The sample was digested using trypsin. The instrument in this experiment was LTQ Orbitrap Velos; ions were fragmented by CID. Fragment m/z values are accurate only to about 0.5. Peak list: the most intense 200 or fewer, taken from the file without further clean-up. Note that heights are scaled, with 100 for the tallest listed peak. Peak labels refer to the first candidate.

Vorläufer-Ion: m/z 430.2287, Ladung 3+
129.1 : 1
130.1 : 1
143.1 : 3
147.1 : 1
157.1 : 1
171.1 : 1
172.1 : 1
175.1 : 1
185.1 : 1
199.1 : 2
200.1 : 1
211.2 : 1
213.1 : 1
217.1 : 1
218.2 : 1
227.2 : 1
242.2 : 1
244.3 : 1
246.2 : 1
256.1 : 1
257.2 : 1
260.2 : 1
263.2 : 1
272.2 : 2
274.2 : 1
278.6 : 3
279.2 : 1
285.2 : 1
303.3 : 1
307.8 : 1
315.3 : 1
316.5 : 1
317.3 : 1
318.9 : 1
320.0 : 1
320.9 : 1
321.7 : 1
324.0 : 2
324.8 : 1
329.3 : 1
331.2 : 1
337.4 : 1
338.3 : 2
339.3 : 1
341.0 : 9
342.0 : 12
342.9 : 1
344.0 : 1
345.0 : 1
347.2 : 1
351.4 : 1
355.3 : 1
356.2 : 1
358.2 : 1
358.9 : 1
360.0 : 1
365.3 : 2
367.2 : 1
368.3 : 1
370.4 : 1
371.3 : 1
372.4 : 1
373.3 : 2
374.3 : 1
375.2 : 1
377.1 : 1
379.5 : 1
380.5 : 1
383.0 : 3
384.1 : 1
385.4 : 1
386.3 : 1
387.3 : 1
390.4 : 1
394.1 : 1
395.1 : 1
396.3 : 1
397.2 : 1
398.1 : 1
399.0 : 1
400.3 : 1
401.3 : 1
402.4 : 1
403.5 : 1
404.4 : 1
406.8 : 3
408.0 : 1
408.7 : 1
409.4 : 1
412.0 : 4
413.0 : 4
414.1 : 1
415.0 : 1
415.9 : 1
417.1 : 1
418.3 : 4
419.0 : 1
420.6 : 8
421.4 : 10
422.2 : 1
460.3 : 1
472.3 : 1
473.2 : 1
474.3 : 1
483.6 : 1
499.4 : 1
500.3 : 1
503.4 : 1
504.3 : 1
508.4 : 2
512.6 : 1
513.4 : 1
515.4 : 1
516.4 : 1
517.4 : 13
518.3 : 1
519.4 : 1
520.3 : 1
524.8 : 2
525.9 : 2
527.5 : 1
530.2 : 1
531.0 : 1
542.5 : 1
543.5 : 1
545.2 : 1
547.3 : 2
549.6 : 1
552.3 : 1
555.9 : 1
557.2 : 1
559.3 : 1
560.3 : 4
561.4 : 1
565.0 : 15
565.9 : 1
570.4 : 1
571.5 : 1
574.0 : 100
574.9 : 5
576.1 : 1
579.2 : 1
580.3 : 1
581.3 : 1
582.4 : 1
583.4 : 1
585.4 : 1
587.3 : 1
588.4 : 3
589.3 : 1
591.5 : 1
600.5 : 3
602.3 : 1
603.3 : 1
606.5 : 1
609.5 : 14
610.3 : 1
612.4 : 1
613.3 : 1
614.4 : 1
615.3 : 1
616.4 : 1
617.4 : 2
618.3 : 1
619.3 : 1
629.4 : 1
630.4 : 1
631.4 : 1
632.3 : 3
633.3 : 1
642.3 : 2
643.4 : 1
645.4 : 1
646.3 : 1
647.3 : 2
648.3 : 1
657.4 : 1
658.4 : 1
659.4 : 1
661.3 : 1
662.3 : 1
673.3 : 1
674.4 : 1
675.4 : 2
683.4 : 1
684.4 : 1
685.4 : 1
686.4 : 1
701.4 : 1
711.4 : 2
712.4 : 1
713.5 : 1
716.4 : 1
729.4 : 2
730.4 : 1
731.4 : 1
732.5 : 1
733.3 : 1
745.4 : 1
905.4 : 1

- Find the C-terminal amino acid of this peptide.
  The residue is lysine (K).

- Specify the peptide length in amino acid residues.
  Length: 12 residues.

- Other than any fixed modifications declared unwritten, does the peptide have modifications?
  No modification to report.

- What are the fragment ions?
  143.1 = b2; 383.0 = y10(3+); 406.8 = y11(3+); 517.4 = y9(2+); 560.3 = y5; 561.4 = y5 iso1; 565.0 = y10-H2O(2+); 574.0 = y10(2+); 600.5 = y11-H2O(2+); 609.5 = y11(2+); 642.3 = b6; 643.4 = b6 iso1; 647.3 = y6; 648.3 = y6 iso1

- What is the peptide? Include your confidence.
  AAIKEESEGNLK
Chance of being right: 99%

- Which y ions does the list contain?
  y5, y6, y9, y10 and y11.

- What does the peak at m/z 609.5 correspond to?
  The ion y11(2+) accounts for m/z 609.5: the last 11 residues (AIKEESEGNLK), charge 2+.

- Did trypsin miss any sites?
  Missed cleavages: 1; C-terminal to K4.